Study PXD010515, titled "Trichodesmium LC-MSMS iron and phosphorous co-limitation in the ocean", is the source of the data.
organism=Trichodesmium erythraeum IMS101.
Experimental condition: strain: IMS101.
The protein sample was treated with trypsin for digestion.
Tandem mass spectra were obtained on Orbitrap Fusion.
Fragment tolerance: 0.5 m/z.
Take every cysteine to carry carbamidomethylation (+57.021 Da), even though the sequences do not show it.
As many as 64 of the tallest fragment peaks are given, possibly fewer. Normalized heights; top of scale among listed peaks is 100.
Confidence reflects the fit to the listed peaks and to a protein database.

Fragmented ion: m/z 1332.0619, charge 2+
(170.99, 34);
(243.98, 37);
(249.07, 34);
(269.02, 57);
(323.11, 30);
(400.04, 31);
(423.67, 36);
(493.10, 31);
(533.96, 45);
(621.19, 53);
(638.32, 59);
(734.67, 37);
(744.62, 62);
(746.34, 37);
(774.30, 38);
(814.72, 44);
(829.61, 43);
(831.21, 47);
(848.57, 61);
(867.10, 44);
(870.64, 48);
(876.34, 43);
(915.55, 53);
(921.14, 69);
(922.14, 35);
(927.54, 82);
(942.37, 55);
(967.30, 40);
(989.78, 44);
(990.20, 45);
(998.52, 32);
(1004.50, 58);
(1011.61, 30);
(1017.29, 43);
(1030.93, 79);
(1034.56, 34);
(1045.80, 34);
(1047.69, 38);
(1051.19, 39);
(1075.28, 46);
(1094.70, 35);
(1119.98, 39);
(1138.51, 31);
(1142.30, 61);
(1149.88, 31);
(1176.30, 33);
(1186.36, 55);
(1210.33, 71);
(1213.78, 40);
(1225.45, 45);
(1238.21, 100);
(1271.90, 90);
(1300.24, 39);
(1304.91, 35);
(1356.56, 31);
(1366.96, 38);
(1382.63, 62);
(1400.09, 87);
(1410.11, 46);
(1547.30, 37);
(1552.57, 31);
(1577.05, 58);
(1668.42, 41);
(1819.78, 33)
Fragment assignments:
* 876.34 = y8
* 1004.50 = y9 +Q
Peptide: ECFEVAEETSGEFSGQNTSGDNLR
Posterior probability: 60%